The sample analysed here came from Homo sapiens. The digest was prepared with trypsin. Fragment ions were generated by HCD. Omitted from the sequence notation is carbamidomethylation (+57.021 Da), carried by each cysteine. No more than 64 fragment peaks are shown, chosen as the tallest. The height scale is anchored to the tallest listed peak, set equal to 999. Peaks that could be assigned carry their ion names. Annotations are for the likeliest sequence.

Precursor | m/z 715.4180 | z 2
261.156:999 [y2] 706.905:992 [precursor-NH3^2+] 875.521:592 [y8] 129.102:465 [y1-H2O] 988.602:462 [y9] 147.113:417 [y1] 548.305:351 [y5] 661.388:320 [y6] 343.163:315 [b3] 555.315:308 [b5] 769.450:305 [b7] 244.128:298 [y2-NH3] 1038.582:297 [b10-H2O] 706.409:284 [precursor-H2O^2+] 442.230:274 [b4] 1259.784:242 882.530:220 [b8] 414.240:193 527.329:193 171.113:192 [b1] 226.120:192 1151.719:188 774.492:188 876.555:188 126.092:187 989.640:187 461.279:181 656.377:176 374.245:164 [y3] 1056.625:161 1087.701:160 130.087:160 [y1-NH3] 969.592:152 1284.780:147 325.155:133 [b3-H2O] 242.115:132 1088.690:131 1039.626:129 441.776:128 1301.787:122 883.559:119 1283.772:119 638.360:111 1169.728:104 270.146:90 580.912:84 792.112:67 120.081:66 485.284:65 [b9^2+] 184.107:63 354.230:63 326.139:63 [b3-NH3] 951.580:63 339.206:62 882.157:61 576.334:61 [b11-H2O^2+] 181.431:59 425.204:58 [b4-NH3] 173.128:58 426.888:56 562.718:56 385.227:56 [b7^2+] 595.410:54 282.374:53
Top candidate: [Acetyl]-KGDVLTLLSSINK
Confidence: 0.99
Matched intensity: 62%; Bond coverage: 10 of 12; Neutral mass: 1428.821 Da